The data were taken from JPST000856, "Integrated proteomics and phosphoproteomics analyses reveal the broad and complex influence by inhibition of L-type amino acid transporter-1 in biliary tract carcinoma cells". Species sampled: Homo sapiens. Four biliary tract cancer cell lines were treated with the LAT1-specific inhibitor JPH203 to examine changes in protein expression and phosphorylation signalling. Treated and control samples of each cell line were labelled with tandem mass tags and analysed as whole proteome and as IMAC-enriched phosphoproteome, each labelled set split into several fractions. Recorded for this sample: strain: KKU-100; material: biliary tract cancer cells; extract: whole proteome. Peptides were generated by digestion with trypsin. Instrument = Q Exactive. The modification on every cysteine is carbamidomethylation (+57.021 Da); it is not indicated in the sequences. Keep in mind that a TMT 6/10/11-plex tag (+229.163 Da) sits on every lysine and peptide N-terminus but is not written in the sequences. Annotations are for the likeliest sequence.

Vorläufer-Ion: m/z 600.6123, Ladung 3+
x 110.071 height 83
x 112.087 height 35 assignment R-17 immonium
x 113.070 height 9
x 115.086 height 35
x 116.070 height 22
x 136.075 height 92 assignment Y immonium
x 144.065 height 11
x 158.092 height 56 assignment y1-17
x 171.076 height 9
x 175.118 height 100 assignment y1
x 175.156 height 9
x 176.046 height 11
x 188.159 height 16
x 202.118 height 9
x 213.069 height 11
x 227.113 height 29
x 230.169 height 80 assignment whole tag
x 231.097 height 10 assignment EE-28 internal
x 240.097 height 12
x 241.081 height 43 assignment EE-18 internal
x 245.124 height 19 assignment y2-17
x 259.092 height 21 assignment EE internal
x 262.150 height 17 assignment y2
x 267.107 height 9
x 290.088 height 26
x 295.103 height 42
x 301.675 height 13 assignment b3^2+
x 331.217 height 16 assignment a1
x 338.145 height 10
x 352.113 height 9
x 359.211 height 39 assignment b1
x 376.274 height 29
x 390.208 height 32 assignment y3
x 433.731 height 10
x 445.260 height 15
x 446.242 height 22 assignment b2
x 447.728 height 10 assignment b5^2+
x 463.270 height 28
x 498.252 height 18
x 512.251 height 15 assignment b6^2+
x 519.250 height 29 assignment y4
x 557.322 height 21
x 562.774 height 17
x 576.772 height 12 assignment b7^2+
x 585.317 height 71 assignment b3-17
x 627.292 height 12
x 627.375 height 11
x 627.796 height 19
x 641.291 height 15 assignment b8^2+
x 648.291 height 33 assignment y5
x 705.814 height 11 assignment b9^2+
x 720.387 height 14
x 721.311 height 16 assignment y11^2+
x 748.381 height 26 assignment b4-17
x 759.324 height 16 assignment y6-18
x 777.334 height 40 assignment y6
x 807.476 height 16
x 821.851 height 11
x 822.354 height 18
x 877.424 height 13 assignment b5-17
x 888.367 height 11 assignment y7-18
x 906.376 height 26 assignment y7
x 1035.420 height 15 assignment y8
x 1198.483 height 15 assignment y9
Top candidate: ESRYEEEEEQSR (secure)
Modified residues: only the fixed ones
Chemical formula: C70[13C]4H115N20[15N]O31
Matched intensity: 62%
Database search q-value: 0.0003
Neutral mass: 1798.815 Da